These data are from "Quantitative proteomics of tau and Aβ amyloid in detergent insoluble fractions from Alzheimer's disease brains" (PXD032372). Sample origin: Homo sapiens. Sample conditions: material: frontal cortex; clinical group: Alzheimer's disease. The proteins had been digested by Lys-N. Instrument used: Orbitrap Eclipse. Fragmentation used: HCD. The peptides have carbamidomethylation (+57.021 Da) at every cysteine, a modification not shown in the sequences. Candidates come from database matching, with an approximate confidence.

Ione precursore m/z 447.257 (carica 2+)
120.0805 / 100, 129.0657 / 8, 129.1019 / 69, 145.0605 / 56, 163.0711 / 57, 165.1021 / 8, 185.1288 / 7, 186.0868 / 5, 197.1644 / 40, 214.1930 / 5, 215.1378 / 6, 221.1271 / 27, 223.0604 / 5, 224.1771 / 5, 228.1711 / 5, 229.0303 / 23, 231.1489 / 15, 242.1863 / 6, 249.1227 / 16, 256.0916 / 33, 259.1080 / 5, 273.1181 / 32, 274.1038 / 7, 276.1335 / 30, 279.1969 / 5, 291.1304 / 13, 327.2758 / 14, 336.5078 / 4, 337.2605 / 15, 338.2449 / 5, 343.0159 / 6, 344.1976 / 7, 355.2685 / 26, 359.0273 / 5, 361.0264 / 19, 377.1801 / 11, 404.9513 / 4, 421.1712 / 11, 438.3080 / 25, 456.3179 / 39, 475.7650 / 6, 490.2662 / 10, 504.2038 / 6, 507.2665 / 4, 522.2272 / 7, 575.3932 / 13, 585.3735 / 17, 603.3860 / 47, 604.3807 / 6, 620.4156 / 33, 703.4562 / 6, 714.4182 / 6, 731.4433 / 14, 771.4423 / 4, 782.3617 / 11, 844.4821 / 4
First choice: KILTFQGS, very strong, 99%
Mods: none
Formula: C41H68N10O12
Cleavages seen: 5 of 7
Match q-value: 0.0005
Protein: Neuronal cell adhesion molecule (NRCAM, Q92823)
Taxon: Homo sapiens
Order taken from the database: K1-I2, G7-S8
Peak labels: 120.08 F immonium; 145.06 y2-H2O+; 163.07 y2+; 186.09 internal QG; 214.19 a2+; 215.14 internal LT; 221.13 internal TF-CO; 224.18 b2-H2O+; 242.19 b2+; 249.12 internal TF; 273.12 y3-H2O+; 274.10 y3-NH3+; 276.13 internal FQ; 291.13 y3+; 327.28 a3+; 337.26 b3-H2O+; 338.24 b3-NH3+; 355.27 b3+; 377.18 internal TFQ; 421.17 y4-NH3+; 438.31 b4-H2O+; 456.32 b4+; 490.27 internal LTFQ; 575.39 a5+; 585.37 b5-H2O+; 603.39 b5+; 714.42 b6-NH3+; 731.44 b6+; 771.44 b7-NH3+